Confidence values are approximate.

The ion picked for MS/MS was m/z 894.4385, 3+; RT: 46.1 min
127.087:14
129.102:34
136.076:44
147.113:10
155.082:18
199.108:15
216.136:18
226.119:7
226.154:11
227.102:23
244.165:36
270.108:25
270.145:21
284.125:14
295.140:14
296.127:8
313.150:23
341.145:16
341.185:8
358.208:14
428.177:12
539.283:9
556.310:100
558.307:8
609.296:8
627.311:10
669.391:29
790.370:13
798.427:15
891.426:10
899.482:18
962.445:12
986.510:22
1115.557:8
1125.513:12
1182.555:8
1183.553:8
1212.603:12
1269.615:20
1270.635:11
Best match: SSLPGDASKAYTAYGPESTELPTNPK, very likely
Modifications: none; Chemical formula: C117H181N29O43; Calculated mass: 2680.2868 Da; Mass error: +2.6 ppm; Explained intensity: 84%; Bond coverage: 11 of 25; Precursor neutral mass: 2680.294 Da
Ions assigned:
* 147.113 = y1
* 244.165 = y2
* 358.208 = y3
* 556.310 = y5
* 669.391 = y6
* 798.427 = y7
* 899.482 = y8
* 986.510 = y9
* 1115.557 = y10
* 1212.603 = y11
* 1269.615 = y12
* 129.102 = y1-H2O
* 226.154 = y2-H2O
* 341.185 = y3-NH3
* 539.283 = y5-NH3
* 270.145 = b3-H2O
* 127.087 = internal-PG-CO
* 155.082 = internal-PG
* 199.108 = internal-PT
* 216.136 = internal-SK
* 227.102 = internal-PE
* 270.108 = internal-PGD
* 284.125 = internal-GPE
* 295.140 = internal-PTN-H2O
* 313.150 = internal-PTN
* 341.145 = internal-PGDA
* 428.177 = internal-PGDAS
* 136.076 = Imm-Y

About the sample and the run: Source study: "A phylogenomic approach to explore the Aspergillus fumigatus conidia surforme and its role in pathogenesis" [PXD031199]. Experimental condition: material: conidial surface peptides (trypsin shaving); medium: potato dextrose agar. Digestion of the proteins employed trypsin. Run on Q Exactive HF.